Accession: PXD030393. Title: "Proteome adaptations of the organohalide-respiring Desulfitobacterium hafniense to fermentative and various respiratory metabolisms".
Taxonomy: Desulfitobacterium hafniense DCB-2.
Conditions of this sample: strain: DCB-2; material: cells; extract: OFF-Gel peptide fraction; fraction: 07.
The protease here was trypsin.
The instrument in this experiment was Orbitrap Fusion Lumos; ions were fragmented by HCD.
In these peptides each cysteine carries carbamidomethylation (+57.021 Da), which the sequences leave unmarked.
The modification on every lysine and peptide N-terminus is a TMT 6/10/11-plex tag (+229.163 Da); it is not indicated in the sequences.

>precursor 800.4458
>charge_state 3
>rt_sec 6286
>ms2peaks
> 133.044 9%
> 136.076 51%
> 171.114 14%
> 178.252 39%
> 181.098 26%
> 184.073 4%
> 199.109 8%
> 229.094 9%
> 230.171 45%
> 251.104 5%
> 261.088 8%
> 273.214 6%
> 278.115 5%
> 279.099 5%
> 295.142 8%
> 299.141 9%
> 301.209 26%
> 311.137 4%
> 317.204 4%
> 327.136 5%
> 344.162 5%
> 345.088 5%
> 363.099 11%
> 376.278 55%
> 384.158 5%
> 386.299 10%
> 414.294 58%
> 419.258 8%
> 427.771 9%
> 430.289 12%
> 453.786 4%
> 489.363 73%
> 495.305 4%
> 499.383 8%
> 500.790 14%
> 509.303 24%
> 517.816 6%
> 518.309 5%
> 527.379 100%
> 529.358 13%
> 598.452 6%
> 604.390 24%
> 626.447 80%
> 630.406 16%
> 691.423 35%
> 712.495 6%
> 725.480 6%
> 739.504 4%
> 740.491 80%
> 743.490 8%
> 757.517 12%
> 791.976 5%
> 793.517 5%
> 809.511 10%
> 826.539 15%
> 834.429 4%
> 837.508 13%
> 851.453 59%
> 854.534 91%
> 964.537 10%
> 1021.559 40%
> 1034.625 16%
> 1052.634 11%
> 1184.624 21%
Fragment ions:
133.044	imm. C(cam)
136.076	imm. Y
171.114	internal GI
181.098	internal PT-H2O
199.109	internal PT
229.094	internal NN
230.171	tag ion
273.214	a1
299.141	internal YY-CO
301.209	b1
327.136	internal YY
345.088	internal CSD-H2O
363.099	internal CSD
376.278	y1
384.158	internal YYG
386.299	a2
414.294	b2
489.363	y2
499.383	a3
527.379	b3
598.452	a4
604.390	y3
626.447	b4
691.423	y4
712.495	a5
740.491	b5
826.539	a6
834.429	y5-NH3
837.508	b6-NH3
851.453	y5
854.534	b6
964.537	y6
1021.559	y7
1034.625	b8-H2O
1052.634	b8
1184.624	y8
Putative IDs: {"AILVNNPTYYGICSDLK": 0.99}
Mods: only the fixed ones | Molecular formula: C103[13C]8H177N23[15N]2O31S | Error: +7.6 ppm | Matched intensity: 81% | Bond coverage: 15 of 16 | Source protein: Orn/Lys/Arg decarboxylase major region (Dhaf_0181, B8FZG6) | Protein's organism: Desulfitobacterium hafniense | Neutral mass: 2398.316 Da | Stretches of unproven order: P7-T8